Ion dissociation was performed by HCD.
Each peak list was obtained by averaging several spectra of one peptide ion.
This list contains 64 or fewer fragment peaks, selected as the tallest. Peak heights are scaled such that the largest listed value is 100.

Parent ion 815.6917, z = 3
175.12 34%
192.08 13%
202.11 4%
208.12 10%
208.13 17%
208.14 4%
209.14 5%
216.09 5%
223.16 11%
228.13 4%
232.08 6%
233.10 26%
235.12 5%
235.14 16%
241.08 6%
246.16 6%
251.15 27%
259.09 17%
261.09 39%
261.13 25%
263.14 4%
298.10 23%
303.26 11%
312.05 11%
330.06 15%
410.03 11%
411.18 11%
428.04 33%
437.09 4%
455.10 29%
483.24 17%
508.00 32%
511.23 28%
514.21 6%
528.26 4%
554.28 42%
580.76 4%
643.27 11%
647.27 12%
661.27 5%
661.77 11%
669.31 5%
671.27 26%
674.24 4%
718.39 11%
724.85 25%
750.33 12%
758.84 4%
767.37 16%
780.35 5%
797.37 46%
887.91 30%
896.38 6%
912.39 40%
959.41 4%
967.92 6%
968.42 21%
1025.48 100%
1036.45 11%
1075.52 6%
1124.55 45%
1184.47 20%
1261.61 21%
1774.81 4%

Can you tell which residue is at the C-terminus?
That is arginine (R).

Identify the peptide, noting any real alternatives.
MELHC(+57.02)PQC(+57.02)QHVLDQDNGHAR [0.99]

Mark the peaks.
y1+ (175.12), int LH-CO (223.16), a2+ (233.10), y2+ (246.16), int LH (251.15), b2+ (261.09), int HC(+57.02) (298.10), int LHC(+57.02) (411.18), a4+ (483.24), b4+ (511.23), int PQC(+57.02)Q (514.21), y5+ (554.28), a5+ (643.27), b10++ (661.27), y6+ (669.31), b5+ (671.27), int PQC(+57.02)QHV (750.33), y7-NH3+ (780.35), y7+ (797.37), y15++ (887.91), b7+ (896.38), y8+ (912.39), y16-NH3++ (959.41), y16++ (967.92), y9+ (1025.48), y17++ (1036.45), y10+ (1124.55), b9+ (1184.47), y11+ (1261.61), y15+ (1774.81)